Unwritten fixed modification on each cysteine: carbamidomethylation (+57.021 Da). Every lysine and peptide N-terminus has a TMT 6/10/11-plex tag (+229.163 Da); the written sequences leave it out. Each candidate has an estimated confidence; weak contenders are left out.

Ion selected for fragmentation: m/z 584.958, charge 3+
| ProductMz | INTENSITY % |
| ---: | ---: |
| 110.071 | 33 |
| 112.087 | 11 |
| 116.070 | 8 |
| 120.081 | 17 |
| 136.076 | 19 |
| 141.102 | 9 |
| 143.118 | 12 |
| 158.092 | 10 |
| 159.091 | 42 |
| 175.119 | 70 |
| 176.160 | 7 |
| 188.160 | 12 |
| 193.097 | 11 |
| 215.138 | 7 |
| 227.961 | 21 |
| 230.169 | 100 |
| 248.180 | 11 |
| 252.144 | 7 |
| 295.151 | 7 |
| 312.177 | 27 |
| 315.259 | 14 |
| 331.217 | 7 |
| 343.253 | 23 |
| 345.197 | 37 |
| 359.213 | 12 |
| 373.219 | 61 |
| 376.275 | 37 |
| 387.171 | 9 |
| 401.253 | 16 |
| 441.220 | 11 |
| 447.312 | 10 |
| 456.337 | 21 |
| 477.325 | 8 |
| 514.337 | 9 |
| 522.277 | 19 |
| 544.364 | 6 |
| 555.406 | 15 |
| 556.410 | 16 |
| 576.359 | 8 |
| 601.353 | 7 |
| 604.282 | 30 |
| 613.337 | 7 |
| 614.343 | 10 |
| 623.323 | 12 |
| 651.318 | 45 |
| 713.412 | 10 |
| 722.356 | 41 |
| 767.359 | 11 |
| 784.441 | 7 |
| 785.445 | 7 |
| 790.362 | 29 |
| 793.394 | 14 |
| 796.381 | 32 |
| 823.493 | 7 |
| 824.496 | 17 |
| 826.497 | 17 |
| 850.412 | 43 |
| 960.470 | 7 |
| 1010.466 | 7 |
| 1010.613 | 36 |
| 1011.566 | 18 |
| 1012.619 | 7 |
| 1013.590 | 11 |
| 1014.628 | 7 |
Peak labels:
- imm H, 110.071
- imm R-NH3, 112.087
- imm Y, 136.076
- y1-NH3, 158.092
- imm W, 159.091
- y1, 175.119
- cleaved tag, 230.169
- y2-NH3, 295.151
- y2, 312.177
- a1, 331.217
- b1, 359.213
- y5-NH3^2, 387.171
- y3, 441.220
- b2, 522.277
- y4, 604.282
- a3, 623.323
- b3, 651.318
- b4, 722.356
- y5, 790.362
- b5, 793.394
- b6, 850.412
- y7, 960.470
Call: EYEAAGIWYEHR [99%]
Molecular formula: C78[13C]4H114N19[15N]O23
Monoisotopic mass: 1751.8470 Da
Cleavages seen: 11 of 11
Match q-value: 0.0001
Observed mass: 1751.852 Da
Order not shown by the fragments: none

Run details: The specimen is from Drosophila melanogaster. Digestion enzyme: trypsin. Instrument: Orbitrap Fusion, HCD.